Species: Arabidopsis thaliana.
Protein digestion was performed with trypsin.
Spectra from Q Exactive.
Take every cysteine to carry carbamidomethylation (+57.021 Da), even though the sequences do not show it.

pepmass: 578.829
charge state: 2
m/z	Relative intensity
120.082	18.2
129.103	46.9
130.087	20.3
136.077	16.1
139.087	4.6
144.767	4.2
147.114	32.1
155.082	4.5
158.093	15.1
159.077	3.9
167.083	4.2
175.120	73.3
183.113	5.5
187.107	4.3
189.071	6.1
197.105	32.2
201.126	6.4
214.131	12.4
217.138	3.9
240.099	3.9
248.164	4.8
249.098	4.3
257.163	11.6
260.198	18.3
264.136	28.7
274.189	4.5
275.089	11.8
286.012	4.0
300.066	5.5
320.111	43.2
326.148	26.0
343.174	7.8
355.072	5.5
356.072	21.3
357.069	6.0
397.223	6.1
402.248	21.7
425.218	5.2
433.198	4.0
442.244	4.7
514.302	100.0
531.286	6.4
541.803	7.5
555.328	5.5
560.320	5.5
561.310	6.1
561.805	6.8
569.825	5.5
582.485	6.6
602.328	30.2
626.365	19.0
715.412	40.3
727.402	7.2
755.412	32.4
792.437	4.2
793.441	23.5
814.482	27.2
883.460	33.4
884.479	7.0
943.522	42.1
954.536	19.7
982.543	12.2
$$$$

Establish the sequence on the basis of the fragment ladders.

Neutral precursor mass: 1155.643 Da, from m/z 578.829 at charge 2+.

y ladder (C-terminus first), start = water + proton (19.018):
y1 175.120: +156.102 = R
y2 274.189: +99.069 = V
y3 402.248: +128.059 = Q
y4 531.286: +129.038 = E
y5 602.328: +71.042 = A
y6 715.412: +113.084 = L/I
y7 814.482: +99.070 = V
y8 943.522: +129.040 = E
Subtracting the last y ion from MH+: 213.13 = perhaps G + R, or N + V (order unknown)

b ladder from the N-terminus, baseline proton = 1.007:
b2 214.131: +213.124 = perhaps G + R, or N + V (order unknown)
b3 343.174: +129.043 = E
b4 442.244: +99.070 = V
b5 555.328: +113.084 = L/I
b6 626.365: +71.037 = A
b7 755.412: +129.047 = E
b8 883.460: +128.048 = Q
b9 982.543: +99.083 = V
Last b ion to MH+ minus water: 156.10 = R

Sequence with mass gaps: [213.124]EVLAEQVR. Leu and Ile weigh the same, so both are written L.

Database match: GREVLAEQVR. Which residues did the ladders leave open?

213.124: GR, 213.123 by calculation
Whole peptide: calculated 1155.636 Da, measured 1155.643.

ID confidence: 0.99
Matched peaks:
158.093	y1-NH3
175.120	y1
197.105	b2-NH3
214.131	b2
257.163	y2-NH3
274.189	y2
326.148	b3-NH3
343.174	b3
402.248	y3
425.218	b4-NH3
442.244	b4
531.286	y4
541.803	y9-NH3 2+
555.328	b5
569.825	precursor-H2O 2+
602.328	y5
626.365	b6
715.412	y6
755.412	b7
814.482	y7
883.460	b8
943.522	y8
954.536	a9
982.543	b9